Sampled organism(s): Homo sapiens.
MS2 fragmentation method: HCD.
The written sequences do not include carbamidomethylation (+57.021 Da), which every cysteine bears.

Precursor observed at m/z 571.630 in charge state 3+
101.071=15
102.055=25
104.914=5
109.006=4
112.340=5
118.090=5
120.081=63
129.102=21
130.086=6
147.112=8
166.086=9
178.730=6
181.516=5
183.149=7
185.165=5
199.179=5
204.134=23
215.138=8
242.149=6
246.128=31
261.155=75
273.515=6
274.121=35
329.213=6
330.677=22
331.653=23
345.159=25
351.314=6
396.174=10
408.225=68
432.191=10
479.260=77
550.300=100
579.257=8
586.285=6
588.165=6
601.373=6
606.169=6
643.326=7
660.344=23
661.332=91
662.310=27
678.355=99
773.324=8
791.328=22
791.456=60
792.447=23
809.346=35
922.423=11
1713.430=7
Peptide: CLASFTELLQAAFGGK
Posterior probability: 0.99
Matched intensity: 73%
Bonds covered: 13 of 15
Protein's organism: Homo sapiens
Residues the ladder does not order: C1-L2, T6-E7
Peak labels: Q immonium (101.071), E immonium (102.055), F immonium (120.081), y1-H2O (129.102), y1-NH3 (130.086), y1 (147.112), y2 (204.134), internal LQ (242.149), a2 (246.128), y3 (261.155), b2 (274.121), b3 (345.159), y4 (408.225), b4 (432.191), y5 (479.260), y6 (550.300), b5 (579.257), y7-NH3 (661.332), y7 (678.355), b7-H2O (791.328), b7 (809.346), b8 (922.423)